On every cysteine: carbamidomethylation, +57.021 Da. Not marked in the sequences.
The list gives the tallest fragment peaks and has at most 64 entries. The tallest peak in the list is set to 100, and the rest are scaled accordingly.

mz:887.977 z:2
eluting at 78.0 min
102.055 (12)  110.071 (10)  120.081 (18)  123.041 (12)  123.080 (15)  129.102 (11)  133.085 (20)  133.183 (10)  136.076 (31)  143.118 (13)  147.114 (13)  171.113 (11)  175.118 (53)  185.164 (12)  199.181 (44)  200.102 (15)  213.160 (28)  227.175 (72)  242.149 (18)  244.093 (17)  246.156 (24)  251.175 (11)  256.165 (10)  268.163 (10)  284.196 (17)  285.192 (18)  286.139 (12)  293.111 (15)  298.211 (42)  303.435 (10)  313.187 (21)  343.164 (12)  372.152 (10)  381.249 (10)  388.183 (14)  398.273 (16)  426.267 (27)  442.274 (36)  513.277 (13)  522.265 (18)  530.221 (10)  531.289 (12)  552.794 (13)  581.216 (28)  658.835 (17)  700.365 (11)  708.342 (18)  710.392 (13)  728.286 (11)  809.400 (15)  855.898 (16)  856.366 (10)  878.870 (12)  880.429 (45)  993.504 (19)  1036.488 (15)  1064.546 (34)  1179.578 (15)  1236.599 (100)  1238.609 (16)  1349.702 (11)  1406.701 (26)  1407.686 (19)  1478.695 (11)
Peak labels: 1236.599 y11, 227.175 b2, 175.118 y1, 880.429 y7, 199.181 a2, 298.211 b3, 1064.546 y9, 426.267 b5, 1406.701 y13, 246.156 y2, 313.187 LAAG internal, 993.504 y8, 242.149 AGI internal, 708.342 y5, 120.081 imm F, 522.265 y4, 244.093 GDA internal, 398.273 a5, 809.400 y6, 200.102 AAG internal, 1179.578 y10, 143.118 GI-CO internal, 286.139 IGD internal, 102.055 imm E, 171.113 GI internal, 256.165 LAA internal
Proposed peptide: LLAAGIGDALATWFEAR
How sure: firm
PTMs: none
Chemical formula: C82H127N21O23
Matched intensity: 56%
Bonds covered: 14 of 16
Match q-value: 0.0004
Precursor neutral mass: 1773.939 Da
Residues whose order the peaks leave open: F14-E15

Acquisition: Enzymatic digestion was performed using trypsin. Peptides were fragmented with HCD and the spectra were recorded on Q Exactive HF.